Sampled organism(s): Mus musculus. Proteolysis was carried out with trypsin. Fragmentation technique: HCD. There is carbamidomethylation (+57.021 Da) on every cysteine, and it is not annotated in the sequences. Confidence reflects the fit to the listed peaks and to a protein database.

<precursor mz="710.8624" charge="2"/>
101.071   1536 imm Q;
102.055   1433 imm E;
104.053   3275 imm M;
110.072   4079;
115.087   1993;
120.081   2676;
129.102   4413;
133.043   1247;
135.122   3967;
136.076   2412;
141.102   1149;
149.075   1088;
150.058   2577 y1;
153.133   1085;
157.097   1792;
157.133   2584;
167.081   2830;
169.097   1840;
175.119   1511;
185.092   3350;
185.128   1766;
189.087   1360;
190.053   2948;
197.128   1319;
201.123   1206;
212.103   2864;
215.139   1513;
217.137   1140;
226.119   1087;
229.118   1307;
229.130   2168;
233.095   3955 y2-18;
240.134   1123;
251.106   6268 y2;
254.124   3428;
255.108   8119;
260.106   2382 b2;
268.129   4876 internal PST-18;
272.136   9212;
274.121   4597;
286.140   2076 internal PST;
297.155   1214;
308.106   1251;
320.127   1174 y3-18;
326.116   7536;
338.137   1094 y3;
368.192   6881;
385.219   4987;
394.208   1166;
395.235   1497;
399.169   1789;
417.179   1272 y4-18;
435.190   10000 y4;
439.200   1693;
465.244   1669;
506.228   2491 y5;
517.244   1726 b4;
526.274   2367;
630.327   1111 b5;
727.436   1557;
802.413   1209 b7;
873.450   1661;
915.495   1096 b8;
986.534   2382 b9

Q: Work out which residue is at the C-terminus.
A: Methionine (M).

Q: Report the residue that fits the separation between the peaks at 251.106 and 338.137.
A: The gap is 87.031, which matches serine (S), residue mass 87.032.

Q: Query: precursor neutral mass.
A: Evaluating 2 × (m/z − 1.00728) gives 1419.710 Da.

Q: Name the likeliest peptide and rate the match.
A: MQKEITALAPSTM, 99%